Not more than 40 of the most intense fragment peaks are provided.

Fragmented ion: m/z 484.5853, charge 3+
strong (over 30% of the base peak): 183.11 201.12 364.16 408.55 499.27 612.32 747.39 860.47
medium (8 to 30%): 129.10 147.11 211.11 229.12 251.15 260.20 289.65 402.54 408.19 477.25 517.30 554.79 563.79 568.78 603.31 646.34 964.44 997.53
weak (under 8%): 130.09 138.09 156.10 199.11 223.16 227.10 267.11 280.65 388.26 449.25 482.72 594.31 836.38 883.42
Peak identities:
  129.10 y_1-H2O
  130.09 y_1-NH3
  147.11 y_1
  199.11 internal PE-CO
  201.12 a_2
  211.11 b_2-H2O
  223.16 internal HI-CO
  227.10 internal PE
  229.12 b_2
  251.15 internal HI
  260.20 y_2
  267.11 internal EH
  364.16 internal PEH
  388.26 y_3
  408.55 y_10³⁺
  477.25 internal PEHI
  499.27 y_8²⁺
  517.30 y_4
  554.79 y_9-H2O²⁺
  563.79 y_9²⁺
  603.31 y_10-H2O²⁺
  612.32 y_10²⁺
  646.34 y_5
  747.39 y_6
  860.47 y_7
  997.53 y_8
Suggested sequence: EVPEHITEEQLK [near certain]
Elemental formula: C63H102N16O23 | Intensity explained: 76% | Neutral mass: 1450.734 Da | Residues whose order the peaks leave open: E1-V2

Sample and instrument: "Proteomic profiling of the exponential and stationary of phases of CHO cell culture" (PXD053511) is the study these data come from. In terms of species, the sample is from Cricetulus griseus. Sample conditions: strain: CHO-K1GS (non-antibody producing); material: cell pellet; medium: CD FortiCHO with 4 mM L-glutamine; treatment: cycloheximide before harvest; dose: 100 µg/ml for 5 min; time: 96 h (exponential phase). The peptides result from digestion with trypsin. MS instrument: Orbitrap Eclipse | fragmentation: HCD.